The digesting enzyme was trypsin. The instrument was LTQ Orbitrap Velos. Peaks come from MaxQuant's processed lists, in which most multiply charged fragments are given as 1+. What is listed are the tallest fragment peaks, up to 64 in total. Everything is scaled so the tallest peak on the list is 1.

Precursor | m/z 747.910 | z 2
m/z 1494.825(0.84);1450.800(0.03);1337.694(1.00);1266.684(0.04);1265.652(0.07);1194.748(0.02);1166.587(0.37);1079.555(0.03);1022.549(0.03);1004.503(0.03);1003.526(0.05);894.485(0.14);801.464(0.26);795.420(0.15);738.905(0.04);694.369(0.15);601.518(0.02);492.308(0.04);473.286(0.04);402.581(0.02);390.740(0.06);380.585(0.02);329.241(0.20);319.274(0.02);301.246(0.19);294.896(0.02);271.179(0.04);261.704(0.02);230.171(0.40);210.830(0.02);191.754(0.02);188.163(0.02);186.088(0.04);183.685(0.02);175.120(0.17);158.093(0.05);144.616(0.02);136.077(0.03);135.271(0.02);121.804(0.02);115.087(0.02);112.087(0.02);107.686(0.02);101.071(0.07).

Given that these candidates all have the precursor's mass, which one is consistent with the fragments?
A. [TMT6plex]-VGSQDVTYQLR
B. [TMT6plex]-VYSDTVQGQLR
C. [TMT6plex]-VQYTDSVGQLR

Chosen: B ([TMT6plex]-VYSDTVQGQLR).

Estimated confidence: near certain, 99%
Peak assignments: imm. Q = 101.071 | imm. R-NH3 = 112.087 | imm. Y = 136.077 | y1-NH3 = 158.093 | y1 = 175.120 | internal QG = 186.088 | whole tag = 230.171 | y2-NH3 = 271.179 | a1 = 301.246 | b1 = 329.241 | y4 = 473.286 | b2 = 492.308 | b4 = 694.369 | prec-H2O²⁺ = 738.905 | b5 = 795.420 | y7 = 801.464 | b6 = 894.485 | y9 = 1003.526 | b7 = 1022.549 | b8 = 1079.555 | y10 = 1166.587 | prec = 1494.825